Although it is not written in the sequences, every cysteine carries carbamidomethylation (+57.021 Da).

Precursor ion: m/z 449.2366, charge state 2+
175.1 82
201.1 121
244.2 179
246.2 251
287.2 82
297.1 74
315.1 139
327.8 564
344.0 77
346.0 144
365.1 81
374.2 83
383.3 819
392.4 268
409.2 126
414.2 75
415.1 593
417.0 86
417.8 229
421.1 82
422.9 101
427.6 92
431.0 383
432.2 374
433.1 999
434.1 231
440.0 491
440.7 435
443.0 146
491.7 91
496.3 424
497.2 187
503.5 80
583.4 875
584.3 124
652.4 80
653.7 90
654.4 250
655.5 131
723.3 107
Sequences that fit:
* GGEASLHAR: 0.99
Mods: none
Calculated monoisotopic mass: 896.4464 Da
Matched intensity: 50%
Bonds covered: 8 of 8
Measured neutral mass: 896.459 Da
Labelled peaks:
y1	175.1
b3	244.2
y2	246.2
b4-H2O	297.1
b4	315.1
y6²⁺	327.8
y3	383.3
y7²⁺	392.4
y8²⁺	421.1
precursor-H2O²⁺	440.0
y4	496.3
y5	583.4
y5 iso1	584.3
b7	652.4
y6	654.4
y6 iso1	655.5
b8	723.3

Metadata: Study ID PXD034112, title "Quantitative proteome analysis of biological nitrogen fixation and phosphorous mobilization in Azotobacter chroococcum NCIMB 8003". Sample details: organism: Azotobacter chroococcum; strain: NCIMB 8003; material: cells. The protease here was trypsin. Note that the data were acquired on Orbitrap Fusion with CID fragmentation. Fragment tolerance: 0.5 m/z.